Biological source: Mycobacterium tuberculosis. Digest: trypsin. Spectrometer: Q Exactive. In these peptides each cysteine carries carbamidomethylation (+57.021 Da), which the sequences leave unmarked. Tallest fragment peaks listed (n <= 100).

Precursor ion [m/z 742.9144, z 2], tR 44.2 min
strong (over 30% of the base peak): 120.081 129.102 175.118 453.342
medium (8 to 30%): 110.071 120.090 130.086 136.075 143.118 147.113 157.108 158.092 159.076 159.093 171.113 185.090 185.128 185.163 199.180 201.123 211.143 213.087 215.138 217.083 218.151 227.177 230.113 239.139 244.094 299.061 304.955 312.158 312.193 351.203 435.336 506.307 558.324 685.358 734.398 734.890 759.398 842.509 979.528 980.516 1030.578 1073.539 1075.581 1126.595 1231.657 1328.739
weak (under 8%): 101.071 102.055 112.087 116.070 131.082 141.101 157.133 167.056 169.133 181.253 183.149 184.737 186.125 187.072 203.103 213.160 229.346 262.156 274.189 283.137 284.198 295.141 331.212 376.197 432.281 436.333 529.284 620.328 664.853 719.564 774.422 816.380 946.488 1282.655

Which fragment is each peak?
| m/z | ion |
|---|---|
| 175.118 | y1 |
| 120.081 | imm. F |
| 734.398 | parent-17^2 |
| 1328.739 | y12 |
| 157.108 | y1-18 |
| 979.528 | b9 |
| 158.092 | y1-17 |
| 506.307 | y4 |
| 1231.657 | y11 |
| 1126.595 | b10 |
| 664.853 | y12^2 |
| 102.055 | imm. E |
| 112.087 | imm. R-17 |
| 620.328 | b11^2 |

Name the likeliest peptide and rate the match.
#1 RPPVLSEAEFLAR, 99%

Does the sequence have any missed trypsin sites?
Missed sites: 0.

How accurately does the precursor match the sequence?
Theoretical m/z = 742.9146, thus error = -0.3 ppm.

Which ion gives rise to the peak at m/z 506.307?
The peak at m/z 506.307 is y4: the last 4 residues (FLAR), charge 1+.